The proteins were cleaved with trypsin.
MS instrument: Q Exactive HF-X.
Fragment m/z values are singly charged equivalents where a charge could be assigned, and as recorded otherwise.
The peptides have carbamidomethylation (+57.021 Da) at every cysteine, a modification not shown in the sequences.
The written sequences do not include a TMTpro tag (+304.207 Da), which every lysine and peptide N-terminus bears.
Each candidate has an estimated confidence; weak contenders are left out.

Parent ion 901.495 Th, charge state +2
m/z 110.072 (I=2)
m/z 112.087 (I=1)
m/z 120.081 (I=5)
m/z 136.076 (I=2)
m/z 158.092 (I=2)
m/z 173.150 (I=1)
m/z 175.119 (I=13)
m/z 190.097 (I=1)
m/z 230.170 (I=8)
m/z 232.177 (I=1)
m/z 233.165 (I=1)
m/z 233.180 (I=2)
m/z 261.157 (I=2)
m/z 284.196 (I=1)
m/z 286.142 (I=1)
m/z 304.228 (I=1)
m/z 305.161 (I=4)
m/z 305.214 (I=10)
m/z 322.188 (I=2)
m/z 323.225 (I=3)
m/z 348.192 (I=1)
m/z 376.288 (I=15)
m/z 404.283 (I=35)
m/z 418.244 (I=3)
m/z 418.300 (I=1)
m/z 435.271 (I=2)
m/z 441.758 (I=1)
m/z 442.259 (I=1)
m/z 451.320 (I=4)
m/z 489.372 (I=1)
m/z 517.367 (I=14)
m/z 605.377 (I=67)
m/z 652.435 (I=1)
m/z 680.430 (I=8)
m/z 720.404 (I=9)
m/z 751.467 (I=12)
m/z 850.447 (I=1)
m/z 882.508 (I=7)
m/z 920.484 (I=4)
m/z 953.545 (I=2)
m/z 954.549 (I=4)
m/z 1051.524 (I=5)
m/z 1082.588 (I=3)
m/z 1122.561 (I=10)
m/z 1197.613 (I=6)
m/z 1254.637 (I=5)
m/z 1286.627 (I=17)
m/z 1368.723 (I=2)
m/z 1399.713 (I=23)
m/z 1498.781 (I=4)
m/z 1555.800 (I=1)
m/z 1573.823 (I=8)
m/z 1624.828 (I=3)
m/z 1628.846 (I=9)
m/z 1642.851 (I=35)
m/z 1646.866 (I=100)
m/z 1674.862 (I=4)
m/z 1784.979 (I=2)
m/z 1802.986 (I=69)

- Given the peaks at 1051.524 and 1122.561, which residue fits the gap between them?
  Gap: 71.037 | Match: alanine (A) | Residue mass: 71.037

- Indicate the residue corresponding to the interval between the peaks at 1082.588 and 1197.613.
  Here the gap is 115.025, a match for aspartate (D) with its residue mass of 115.027.

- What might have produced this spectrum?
  VIYAMAEDGLLFR [99%]

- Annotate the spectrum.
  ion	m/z
immonium R-NH3	112.087
immonium F	120.081
immonium Y	136.076
y(1)-NH3	158.092
y(1)	175.119
internal LF-CO	233.165
internal LF	261.157
internal GLL	284.196
internal DGL	286.142
y(2)-NH3	305.161
cleaved tag	305.214
y(2)	322.188
internal IYA	348.192
a(1)	376.288
b(1)	404.283
y(3)-NH3	418.244
y(3)	435.271
a(2)	489.372
b(2)	517.367
y(5)	605.377
a(3)	652.435
b(3)	680.430
y(6)	720.404
b(4)	751.467
b(5)	882.508
y(8)	920.484
b(6)	953.545
y(9)	1051.524
b(7)	1082.588
y(10)	1122.561
b(8)	1197.613
b(9)	1254.637

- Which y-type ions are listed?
  y1, y2, y3, y5, y6, y8, y9 and y10.

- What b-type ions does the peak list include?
  b1, b2, b3, b4, b5, b6, b7, b8 and b9.

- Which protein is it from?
  Cationic amino acid transporter 3 (SLC7A3, A0A9F2MYY8), residues 421 to 433 (shared; other genes: 1).